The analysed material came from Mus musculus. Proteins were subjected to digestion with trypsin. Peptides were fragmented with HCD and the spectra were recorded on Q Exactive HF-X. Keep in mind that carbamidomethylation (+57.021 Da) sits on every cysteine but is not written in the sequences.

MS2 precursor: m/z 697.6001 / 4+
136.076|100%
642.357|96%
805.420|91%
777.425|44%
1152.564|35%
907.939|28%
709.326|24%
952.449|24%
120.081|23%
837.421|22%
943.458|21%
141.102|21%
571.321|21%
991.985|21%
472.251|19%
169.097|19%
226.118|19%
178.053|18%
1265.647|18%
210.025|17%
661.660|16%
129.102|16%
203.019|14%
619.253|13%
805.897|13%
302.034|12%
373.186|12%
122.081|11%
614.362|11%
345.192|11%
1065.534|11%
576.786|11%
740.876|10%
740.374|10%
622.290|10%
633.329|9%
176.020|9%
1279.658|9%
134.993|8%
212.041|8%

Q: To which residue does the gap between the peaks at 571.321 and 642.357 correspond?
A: The gap is 71.036, which matches alanine (A), residue mass 71.037.

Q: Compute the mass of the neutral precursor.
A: The neutral mass is 2786.371 Da, from (m/z − 1.00728) × 4.

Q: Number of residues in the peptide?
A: Its length is 25 residues.

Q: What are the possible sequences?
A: VRTDVAYPAGFMDVISIDKSGENFR
How sure: 0.99

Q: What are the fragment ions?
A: {"b2-17^2": 120.081, "immonium Y": 136.076, "int PA-28": 141.102, "int PA": 169.097, "int PAG": 226.118, "int RTD": 373.186, "b4": 472.251, "b5": 571.321, "y10^2": 576.786, "a6": 614.362, "int PAGFMD": 619.253, "y5": 622.290, "y11^2": 633.329, "b6": 642.357, "y18^3": 661.660, "y6": 709.326, "y13^2": 740.374, "y13^2 isotope": 740.876, "a7": 777.425, "b7": 805.420, "y14^2": 805.897, "y7": 837.421, "y16^2": 907.939, "y17^2": 943.458, "y8": 952.449, "y18^2": 991.985, "y9": 1065.534, "y10": 1152.564, "y11": 1265.647}